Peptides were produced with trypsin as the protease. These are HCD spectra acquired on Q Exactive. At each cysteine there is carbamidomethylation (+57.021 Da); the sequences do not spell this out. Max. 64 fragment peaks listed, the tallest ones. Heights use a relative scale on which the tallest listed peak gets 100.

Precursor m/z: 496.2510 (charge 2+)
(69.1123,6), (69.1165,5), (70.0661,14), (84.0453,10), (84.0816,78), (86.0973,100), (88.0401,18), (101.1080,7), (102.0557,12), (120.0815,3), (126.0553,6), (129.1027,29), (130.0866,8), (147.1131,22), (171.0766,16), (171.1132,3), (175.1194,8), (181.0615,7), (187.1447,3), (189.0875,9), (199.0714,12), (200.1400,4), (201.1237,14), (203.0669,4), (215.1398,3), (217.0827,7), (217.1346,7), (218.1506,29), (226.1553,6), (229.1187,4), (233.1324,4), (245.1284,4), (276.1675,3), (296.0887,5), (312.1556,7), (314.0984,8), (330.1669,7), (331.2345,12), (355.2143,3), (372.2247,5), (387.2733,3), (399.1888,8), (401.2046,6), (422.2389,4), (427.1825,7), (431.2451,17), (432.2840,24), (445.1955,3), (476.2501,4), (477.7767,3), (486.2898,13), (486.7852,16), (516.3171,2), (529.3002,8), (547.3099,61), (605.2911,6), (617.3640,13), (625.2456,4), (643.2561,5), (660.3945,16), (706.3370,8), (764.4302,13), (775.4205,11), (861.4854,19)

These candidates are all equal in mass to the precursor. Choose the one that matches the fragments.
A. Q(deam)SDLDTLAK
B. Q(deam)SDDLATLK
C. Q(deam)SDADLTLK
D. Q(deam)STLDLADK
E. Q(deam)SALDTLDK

The answer is A. Compare the matched b and y ions: 9 for A, 5 for B, 4 for C, 3 for D and 4 for E.

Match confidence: high
Marked peaks: 147.11 [y1+], 218.15 [y2+], 331.23 [y3+], 432.28 [y4+], 547.31 [y5+], 660.39 [y6+], 775.42 [y7+], 217.08 [b2+], 445.20 [b4+], 129.10 [y1-H2O+], 130.09 [y1-NH3+], 200.14 [y2-H2O+], 201.12 [y2-NH3+], 529.30 [y5-H2O+], 199.07 [b2-H2O+], 314.10 [b3-H2O+], 427.18 [b4-H2O+], 643.26 [b6-H2O+], 102.06 [a1+], 189.09 [a2+], 187.14 [internal TL-CO], 203.07 [internal SD], 215.14 [internal TL], 229.12 [internal DL], 312.16 [internal LDT-H2O], 330.17 [internal LDT], 401.20 [internal DTLA], 84.08 [Imm-K-NH3], 86.10 [Imm-L/I], 88.04 [Imm-D], 101.11 [Imm-K]